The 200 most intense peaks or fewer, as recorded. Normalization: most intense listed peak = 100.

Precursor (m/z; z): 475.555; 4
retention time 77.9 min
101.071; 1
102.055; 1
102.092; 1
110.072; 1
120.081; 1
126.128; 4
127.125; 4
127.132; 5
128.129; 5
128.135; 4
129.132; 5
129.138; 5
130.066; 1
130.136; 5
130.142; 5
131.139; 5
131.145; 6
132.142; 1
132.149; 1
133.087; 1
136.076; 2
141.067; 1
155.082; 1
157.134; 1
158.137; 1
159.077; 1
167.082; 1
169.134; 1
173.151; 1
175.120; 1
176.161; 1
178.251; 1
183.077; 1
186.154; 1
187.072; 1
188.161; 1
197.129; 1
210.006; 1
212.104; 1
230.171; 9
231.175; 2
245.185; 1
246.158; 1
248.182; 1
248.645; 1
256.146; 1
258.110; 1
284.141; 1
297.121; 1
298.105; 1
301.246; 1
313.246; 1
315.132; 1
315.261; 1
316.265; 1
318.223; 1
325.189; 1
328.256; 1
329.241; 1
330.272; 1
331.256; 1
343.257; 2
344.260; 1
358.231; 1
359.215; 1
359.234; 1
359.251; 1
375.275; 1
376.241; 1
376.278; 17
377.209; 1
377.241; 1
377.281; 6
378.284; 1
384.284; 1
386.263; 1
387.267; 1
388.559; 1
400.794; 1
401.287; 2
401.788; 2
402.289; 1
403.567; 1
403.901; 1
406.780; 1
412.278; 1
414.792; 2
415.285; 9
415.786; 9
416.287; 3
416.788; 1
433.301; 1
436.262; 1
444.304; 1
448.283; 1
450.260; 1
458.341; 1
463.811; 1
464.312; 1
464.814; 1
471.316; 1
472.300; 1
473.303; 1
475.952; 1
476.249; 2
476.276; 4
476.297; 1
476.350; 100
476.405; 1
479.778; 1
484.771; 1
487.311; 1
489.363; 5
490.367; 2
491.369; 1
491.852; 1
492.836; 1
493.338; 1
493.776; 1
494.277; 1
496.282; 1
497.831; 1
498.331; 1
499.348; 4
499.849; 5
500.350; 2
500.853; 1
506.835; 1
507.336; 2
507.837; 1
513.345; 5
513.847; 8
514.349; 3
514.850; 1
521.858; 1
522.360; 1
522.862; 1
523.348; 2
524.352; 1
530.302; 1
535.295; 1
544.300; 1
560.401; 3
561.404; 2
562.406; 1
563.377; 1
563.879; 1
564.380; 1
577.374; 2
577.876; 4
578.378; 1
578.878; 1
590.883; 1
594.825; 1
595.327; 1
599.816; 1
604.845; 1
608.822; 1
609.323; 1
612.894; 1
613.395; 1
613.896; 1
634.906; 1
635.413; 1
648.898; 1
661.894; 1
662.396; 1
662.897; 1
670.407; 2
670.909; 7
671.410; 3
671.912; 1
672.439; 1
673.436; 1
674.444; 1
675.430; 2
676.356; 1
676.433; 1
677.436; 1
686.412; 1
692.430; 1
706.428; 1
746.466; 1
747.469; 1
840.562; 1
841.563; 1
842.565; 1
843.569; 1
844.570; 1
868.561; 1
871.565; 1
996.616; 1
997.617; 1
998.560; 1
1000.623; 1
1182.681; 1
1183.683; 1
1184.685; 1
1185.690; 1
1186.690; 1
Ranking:
* [+229.1629]-IQ[+0.9840]K[+229.1629]PVQADALK[+229.1629] | 99%
Share of listed intensity explained: 40%
Bonds covered: 10 of 10
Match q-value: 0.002
Protein match: Putative cell wall binding repeat 2-containing protein (Dhaf_4483, B8FWI6)
Residues: 722-732
Taxon: Desulfitobacterium hafniense
Residues the ladder does not order: none
Fragment annotation: {"376.278": "y1", "489.363": "y2", "245.185": "y2^2", "560.401": "y3", "675.430": "y4", "746.466": "y5", "343.257": "b1", "472.300": "b2", "415.285": "b3^2", "463.811": "b4^2", "513.345": "b5^2", "577.374": "b6^2", "612.894": "b7^2", "670.407": "b8^2", "359.251": "y1-NH3", "661.894": "b8-NH3^2", "315.261": "a1", "444.304": "a2", "258.110": "internal-ADA", "315.132": "internal-QAD", "325.189": "internal-PVQ", "101.071": "imm. Q", "230.171": "whole tag", "126.128": "reporter ion", "127.125": "reporter ion", "127.132": "reporter ion", "128.129": "reporter ion", "128.135": "reporter ion", "129.132": "reporter ion", "129.138": "reporter ion", "130.136": "reporter ion", "130.142": "reporter ion", "131.139": "reporter ion", "131.145": "reporter ion", "132.142": "reporter ion+i", "132.149": "reporter ion+i", "231.175": "whole tag+i", "316.265": "a1+i", "344.260": "b1+i", "377.281": "y1+i", "378.284": "y1+2i", "415.786": "b3^2+i", "416.287": "b3^2+2i", "416.788": "b3^2+3i", "464.312": "b4^2+i", "464.814": "b4^2+2i", "473.303": "b2+i", "490.367": "y2+i", "491.369": "y2+2i", "561.404": "y3+i", "562.406": "y3+2i", "676.433": "y4+i", "677.436": "y4+2i", "747.469": "y5+i"}

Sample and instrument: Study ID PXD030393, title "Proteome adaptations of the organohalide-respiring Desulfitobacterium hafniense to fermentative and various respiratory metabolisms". The biological material was derived from Desulfitobacterium hafniense DCB-2. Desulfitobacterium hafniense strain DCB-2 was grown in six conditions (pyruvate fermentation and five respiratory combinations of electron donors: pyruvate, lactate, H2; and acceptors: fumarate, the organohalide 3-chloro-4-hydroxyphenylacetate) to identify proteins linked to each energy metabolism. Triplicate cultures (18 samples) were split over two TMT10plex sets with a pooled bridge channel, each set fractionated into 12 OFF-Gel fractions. Sample details: strain: DCB-2; material: cells; extract: OFF-Gel peptide fraction; fraction: 07. Digestion of the proteins employed trypsin. Precursors were fragmented using HCD; instrument: Orbitrap Fusion Lumos.